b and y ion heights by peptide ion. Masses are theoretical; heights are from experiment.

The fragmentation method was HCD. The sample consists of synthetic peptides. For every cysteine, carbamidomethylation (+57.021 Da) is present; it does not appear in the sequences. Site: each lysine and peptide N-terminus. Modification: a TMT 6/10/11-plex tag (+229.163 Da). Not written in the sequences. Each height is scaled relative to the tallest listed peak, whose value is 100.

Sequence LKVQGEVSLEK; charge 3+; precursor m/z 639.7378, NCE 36
343.254 13 b1
350.760 22 b2++
376.276 46 y1
400.294 19 b3++
464.323 25 b4++
492.834 22 b5++
505.318 39 y2
557.355 100 b6++
606.889 36 b7++
618.402 21 y3
650.405 40 b8++
700.512 6 b2
705.434 54 y4
706.948 14 b9++
771.469 21 b10++
787.980 18 y10++
799.581 10 b3
804.503 29 y5
990.567 22 y7
1113.703 14 b6
1217.694 15 y9

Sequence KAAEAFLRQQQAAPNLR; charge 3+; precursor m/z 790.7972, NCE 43
175.119 100 y1
288.203 13 y2
294.218 4 b1++
329.736 4 b2++
365.255 8 b3++
385.219 9 y7++
429.776 27 b4++
465.295 26 b5++
499.299 25 y4
538.829 22 b6++
570.336 12 y5
587.428 24 b1
595.371 6 b7++
641.373 16 y6
658.465 7 b2
673.421 6 b8++
729.502 5 b3
756.923 11 y13++
769.432 9 y7
858.545 11 b4
865.509 6 b11++
897.490 9 y8
901.028 7 b12++
929.582 9 b5
936.546 5 b13++
1025.549 9 y9
1076.651 8 b6

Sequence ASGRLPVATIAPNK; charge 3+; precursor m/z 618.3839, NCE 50
294.189 9 y3++
301.207 27 b1
357.727 5 b5++
376.276 80 y1
386.250 5 y5++
388.239 32 b2
406.253 11 b6++
445.261 39 b3
455.787 18 b7++
490.319 68 y2
491.306 25 b8++
541.830 18 b9++
570.353 7 y9++
587.371 100 y3
598.372 7 b10++
601.362 30 b4
658.409 34 y4
714.446 5 b5
771.493 2 y5
811.499 2 b6
910.567 9 b7
981.604 7 b8
1082.652 16 b9
1195.736 5 b10

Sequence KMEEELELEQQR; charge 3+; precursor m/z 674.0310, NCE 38
175.119 8 y1
294.218 3 b1++
303.178 1 y2
359.738 2 b2++
424.259 6 b3++
431.236 6 y3
488.781 6 b4++
553.302 18 b5++
560.279 2 y4
609.844 7 b6++
673.363 7 y5
674.365 100 b7++
730.907 8 b8++
795.428 6 b9++
802.405 4 y6
859.458 1 b10++
915.489 5 y7
923.487 3 b11++
1044.532 2 y8
1105.596 1 b5
1173.575 2 y9
1347.723 1 b7
1433.658 2 y11

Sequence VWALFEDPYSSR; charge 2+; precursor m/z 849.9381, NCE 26
175.119 2 y1
329.239 17 b1
515.318 6 b2
586.355 7 b3
609.299 100 y5
699.439 8 b4
724.326 4 y6
846.508 3 b5
853.369 2 y7
975.550 4 b6
1000.437 4 y8
1090.577 51 b7
1113.521 3 y9
1184.558 3 y10
1370.638 8 y11

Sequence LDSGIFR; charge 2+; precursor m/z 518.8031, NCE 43
175.119 88 y1
322.187 12 y2
343.254 15 b1
435.271 4 y3
458.281 44 b2
492.293 7 y4
545.313 17 b3
579.325 85 y5
602.335 100 b4
694.352 16 y6
715.419 35 b5
862.487 8 b6

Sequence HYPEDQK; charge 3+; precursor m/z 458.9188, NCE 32
265.650 9 b2++
314.176 8 b3++
367.229 72 b1
376.276 40 y1
378.698 18 b4++
423.232 48 y5++
436.211 17 b5++
504.334 35 y2
530.292 100 b2
619.361 51 y3
748.404 16 y4